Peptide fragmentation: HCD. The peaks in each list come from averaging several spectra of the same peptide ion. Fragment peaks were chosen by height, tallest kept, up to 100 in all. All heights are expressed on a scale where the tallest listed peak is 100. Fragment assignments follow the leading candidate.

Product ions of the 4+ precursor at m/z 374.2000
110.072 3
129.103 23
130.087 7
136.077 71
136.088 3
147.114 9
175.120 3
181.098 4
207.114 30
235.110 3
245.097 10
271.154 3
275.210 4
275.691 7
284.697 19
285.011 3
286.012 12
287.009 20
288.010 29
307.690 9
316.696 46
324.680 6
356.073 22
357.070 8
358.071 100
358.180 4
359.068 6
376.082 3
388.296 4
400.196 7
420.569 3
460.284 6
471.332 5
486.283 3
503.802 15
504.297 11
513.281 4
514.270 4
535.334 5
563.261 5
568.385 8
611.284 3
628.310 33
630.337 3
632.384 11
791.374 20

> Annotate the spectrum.
y1 = 147.114, y2 = 275.210, y3 = 388.296, y4 = 535.334, y5 = 632.384, y5++ = 316.696, y10+++ = 420.569, b2 = 235.110, y1-H2O = 129.103, y1-NH3 = 130.087, y4-CH4SO = 471.332, y5-CH4SO = 568.385, y5-CH4SO++ = 284.697, a2 = 207.114, int(PM[Oxidation]I) = 358.180, int(NRE) = 400.196, int(PM[Oxidation]IK) = 486.283, int(NREL) = 513.281, int(RELD) = 514.270, int(YNRE) = 563.261, Imm-Y = 136.077

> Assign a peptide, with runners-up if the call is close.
{"AYNRELDPM[Oxidation]IKK": 0.99}

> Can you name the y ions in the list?
y1, y2, y3, y4, y5 and y10.